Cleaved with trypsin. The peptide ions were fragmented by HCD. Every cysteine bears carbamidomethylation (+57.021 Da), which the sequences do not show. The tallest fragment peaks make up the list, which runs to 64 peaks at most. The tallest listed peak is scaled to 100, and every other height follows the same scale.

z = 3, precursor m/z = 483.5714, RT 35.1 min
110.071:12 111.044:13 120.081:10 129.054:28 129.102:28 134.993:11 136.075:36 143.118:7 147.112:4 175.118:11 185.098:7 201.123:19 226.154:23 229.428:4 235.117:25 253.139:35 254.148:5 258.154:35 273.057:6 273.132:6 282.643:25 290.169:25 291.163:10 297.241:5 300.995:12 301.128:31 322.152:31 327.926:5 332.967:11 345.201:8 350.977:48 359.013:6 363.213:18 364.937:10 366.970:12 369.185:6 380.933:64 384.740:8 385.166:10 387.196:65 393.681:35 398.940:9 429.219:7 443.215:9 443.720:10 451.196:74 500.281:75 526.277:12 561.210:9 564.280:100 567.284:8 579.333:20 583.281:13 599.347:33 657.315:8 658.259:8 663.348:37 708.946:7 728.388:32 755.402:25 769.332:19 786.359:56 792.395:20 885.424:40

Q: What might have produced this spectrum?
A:
1) KPHYMEVLEM(ox)R (0.99)

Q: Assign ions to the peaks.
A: 110.071: immonium H | 136.075: immonium Y | 175.118: y1 | 226.154: b2 | 235.117: internal-PH | 258.154: y2-64 | 273.132: internal-HY-28 | 282.643: y4^2 | 301.128: internal-HY | 322.152: y2 | 345.201: b3-18 | 363.213: b3 | 385.166: b6-17^2 | 387.196: y3-64 | 393.681: b6^2 | 443.215: b7^2 | 451.196: y3 | 500.281: y4-64 | 526.277: b4 | 561.210: internal-HYME | 564.280: y4 | 599.347: y5-64 | 657.315: b5 | 658.259: internal-PHYME | 663.348: y5 | 728.388: y6-64 | 769.332: b6-17 | 786.359: b6 | 792.395: y6 | 885.424: b7

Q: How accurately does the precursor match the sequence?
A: The mass error is -1.9 ppm, as the calculated m/z is 483.5723.

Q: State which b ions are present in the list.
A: b2, b3, b4, b5, b6 and b7.